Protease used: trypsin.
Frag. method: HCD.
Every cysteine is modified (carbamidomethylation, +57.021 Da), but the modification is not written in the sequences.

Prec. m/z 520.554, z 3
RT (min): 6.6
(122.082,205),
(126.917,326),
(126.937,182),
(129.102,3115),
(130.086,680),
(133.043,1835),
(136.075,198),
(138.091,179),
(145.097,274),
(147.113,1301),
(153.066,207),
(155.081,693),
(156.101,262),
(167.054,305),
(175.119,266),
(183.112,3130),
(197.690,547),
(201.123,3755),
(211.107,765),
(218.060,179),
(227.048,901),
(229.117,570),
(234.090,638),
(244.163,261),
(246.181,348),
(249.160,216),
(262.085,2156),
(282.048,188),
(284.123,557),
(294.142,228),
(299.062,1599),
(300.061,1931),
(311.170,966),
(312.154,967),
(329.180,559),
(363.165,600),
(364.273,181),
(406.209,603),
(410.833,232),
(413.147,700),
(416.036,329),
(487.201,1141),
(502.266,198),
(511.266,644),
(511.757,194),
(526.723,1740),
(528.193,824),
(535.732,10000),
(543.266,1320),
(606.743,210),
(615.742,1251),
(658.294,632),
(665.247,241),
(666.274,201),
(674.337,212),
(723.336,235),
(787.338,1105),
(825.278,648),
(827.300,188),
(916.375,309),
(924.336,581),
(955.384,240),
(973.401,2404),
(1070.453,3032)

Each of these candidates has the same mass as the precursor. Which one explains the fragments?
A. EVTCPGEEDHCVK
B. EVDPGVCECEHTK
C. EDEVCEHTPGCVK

A, namely EVTCPGEEDHCVK.

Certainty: 0.99
Fragment assignments:
mz,ion
129.102,y(1)-H2O
130.086,y(1)-NH3
133.043,imm C(cam)
147.113,y(1)
155.081,int(PG)
201.123,a(2)
211.107,b(2)-H2O
229.117,b(2)
234.090,int(TC-CO)
246.181,y(2)
262.085,int(TC)
284.123,int(PGE)
312.154,b(3)-H2O
406.209,y(3)
410.833,y(10)+++
487.201,y(8)++
526.723,y(9)-H2O++
528.193,int(PGEED)
535.732,y(9)++
543.266,y(4)
606.743,y(10)-H2O++
615.742,y(10)++
658.294,y(5)
665.247,int(PGEEDH)
666.274,y(11)++
787.338,y(6)
916.375,y(7)
955.384,y(8)-H2O
973.401,y(8)
1070.453,y(9)